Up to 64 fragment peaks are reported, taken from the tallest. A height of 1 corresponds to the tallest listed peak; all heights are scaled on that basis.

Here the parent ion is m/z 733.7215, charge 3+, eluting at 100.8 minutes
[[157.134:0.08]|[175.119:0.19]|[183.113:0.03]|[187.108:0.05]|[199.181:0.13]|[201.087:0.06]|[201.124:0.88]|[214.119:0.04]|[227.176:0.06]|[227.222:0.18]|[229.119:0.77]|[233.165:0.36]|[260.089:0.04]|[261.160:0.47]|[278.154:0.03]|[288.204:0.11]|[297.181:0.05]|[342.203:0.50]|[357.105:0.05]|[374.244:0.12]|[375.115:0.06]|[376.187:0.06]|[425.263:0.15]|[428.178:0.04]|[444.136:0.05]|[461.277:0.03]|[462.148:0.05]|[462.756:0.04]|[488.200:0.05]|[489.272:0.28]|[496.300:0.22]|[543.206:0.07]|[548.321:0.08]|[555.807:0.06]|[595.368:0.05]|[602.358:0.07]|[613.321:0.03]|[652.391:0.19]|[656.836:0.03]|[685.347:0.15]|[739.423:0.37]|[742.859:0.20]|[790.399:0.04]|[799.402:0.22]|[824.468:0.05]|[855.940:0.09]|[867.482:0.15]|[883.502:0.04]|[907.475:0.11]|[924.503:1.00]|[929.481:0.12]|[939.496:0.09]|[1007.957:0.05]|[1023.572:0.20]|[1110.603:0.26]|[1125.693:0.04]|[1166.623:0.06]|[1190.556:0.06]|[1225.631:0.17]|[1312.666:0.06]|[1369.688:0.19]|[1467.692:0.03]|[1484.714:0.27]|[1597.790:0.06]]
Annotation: y1 = 175.119 | int(SV) = 187.108 | int(II-CO) = 199.181 | a2 = 201.124 | int(II) = 227.176 | b2 = 229.119 | int(IF-CO) = 233.165 | int(DGS) = 260.089 | int(IF) = 261.160 | y2 = 288.204 | b3 = 342.203 | int(IIF) = 374.244 | int(DGSD) = 375.115 | y3 = 425.263 | a4 = 461.277 | y9 2+ = 462.756 | b4 = 489.272 | y4 = 496.300 | y11 2+ = 555.807 | y5 = 595.368 | b5 = 602.358 | y12 2+ = 613.321 | y6 = 652.391 | y13 2+ = 656.836 | y14 2+ = 685.347 | y7 = 739.423 | y15 2+ = 742.859 | y16-H2O 2+ = 790.399 | y16 2+ = 799.402 | y17 2+ = 855.940 | y8 = 867.482 | y9-NH3 = 907.475 | y9 = 924.503 | y18 2+ = 929.481 | y10 = 1023.572 | y11 = 1110.603 | y12 = 1225.631 | y13 = 1312.666 | y14 = 1369.688 | y15-NH3 = 1467.692 | y15 = 1484.714 | y16 = 1597.790
What it could be:
1. DIIFLIDGSDSVGQSGVAHIR, probability 99%
PTMs: none; Formula: C96H155N27O32; Error: +4.3 ppm; From protein: Uncharacterized protein col6a3 isoform X1 (col6a3, A0AC58GGD6); Position in protein: 12010-12030; Protein's organism: Danio rerio
Likely interfering peptide: EAVNLDYLPYLR/2 at m/z 733.39, with b2 = 201.087 | y4 = 548.321 | y6 = 824.468 | y7 = 939.496 | y9 = 1166.623

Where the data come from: Organism: Danio rerio. Anti-GFP agarose immunoprecipitation from oocyte or embryo lysates, on-bead tryptic digestion; nanoLC (PepMap C18, 120 min gradient) on Orbitrap Exploris 480 or Orbitrap Eclipse with FAIMS, data-dependent acquisition. Protease: trypsin. The method of fragmentation was HCD.